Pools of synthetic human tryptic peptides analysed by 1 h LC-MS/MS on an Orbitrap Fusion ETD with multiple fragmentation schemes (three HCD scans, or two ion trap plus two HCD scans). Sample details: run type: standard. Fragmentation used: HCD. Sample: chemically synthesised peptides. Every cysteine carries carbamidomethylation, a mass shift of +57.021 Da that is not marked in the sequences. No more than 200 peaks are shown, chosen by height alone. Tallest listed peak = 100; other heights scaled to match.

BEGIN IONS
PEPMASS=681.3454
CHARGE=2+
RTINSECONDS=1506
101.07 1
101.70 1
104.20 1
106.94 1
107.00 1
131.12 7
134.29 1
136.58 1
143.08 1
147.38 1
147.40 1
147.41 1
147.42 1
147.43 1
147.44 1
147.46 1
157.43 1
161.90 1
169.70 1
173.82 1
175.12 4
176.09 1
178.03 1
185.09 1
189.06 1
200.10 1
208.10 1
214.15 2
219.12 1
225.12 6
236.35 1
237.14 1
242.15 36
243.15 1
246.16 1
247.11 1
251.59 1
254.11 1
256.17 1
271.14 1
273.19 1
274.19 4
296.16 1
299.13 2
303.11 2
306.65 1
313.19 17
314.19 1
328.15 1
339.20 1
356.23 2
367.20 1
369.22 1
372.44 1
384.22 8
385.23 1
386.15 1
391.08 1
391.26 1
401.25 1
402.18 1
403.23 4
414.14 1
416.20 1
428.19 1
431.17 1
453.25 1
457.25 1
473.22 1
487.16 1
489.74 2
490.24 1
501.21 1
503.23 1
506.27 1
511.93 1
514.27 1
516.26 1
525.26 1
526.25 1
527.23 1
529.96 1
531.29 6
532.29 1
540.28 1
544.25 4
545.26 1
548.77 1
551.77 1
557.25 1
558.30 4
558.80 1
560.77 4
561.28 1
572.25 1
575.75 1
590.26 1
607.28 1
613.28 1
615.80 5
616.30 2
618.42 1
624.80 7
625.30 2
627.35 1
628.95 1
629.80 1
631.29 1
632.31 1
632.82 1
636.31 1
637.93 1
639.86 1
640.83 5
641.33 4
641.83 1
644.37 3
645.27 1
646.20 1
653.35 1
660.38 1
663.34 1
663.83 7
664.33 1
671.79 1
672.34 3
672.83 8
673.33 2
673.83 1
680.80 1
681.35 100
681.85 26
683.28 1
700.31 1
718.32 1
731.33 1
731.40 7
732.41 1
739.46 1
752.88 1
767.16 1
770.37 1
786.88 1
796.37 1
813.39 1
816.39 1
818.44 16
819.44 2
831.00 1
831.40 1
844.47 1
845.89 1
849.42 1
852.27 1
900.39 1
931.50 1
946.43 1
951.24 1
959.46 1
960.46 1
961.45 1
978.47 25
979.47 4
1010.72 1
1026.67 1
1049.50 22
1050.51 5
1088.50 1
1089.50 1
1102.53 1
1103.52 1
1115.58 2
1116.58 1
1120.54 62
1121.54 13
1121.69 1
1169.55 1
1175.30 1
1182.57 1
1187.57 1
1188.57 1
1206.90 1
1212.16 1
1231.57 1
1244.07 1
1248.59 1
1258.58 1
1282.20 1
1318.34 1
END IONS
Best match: LQAACSSIQEVR, probability 0.99
Chemical formula: C55H96N18O20S
Monoisotopic mass: 1360.6769 Da
Precursor error: -0.5 ppm
Matched intensity: 86%
Measured neutral mass: 1360.676 Da
Ions assigned: 681.35 is precursor++, 1120.54 is y10, 242.15 is b2, 681.85 is precursor++ isotope, 978.47 is y8, 1049.50 is y9, 313.19 is b3, 818.44 is y7, 1121.54 is y10 isotope, 672.83 is precursor-NH3++, 384.22 is b4, 731.40 is y6, 624.80 is y11++, 531.29 is y4, 225.12 is b2-NH3, 1050.51 is y9 isotope, 615.80 is y11-H2O++, 979.47 is y8 isotope, 175.12 is y1, 274.19 is y2, 403.23 is y3, 544.25 is b5, 560.77 is y10++, 644.37 is y5, 672.34 is precursor-H2O++, 489.74 is y8++, 819.44 is y7 isotope, 673.33 is precursor-NH3++ isotope, 303.11 is internal AAC, 616.30 is y11-H2O++ isotope, 625.30 is y11++ isotope, 214.15 is a2, 356.23 is a4, 831.40 is b8, 959.46 is b9, 367.20 is b4-NH3, 1088.50 is b10, 631.29 is b6, 243.15 is b2 isotope, 271.14 is internal QAA, 1187.57 is b11, 561.28 is y10++ isotope, 314.19 is b3 isotope, 1231.57 is y11-NH3, 718.32 is b7, 1102.53 is y10-H2O, 200.10 is internal QA, 960.46 is b9 isotope, 296.16 is b3-NH3, 516.26 is a5, 532.29 is y4 isotope, 813.39 is b8-H2O, 732.41 is y6 isotope, 431.17 is internal QAAC, 700.31 is b7-H2O, 545.26 is b5 isotope, 551.77 is y10-H2O++, 525.26 is y9++, 1103.52 is y10-NH3, 490.24 is y8++ isotope, 1248.59 is y11, 613.28 is b6-H2O, 385.23 is b4 isotope, 514.27 is y4-NH3, 527.23 is b5-NH3, 526.25 is b5-H2O, 1089.50 is b10 isotope, 1188.57 is b11 isotope, 627.35 is y5-NH3, 1169.55 is b11-H2O, 143.08 is internal AA, 101.07 is Imm-Q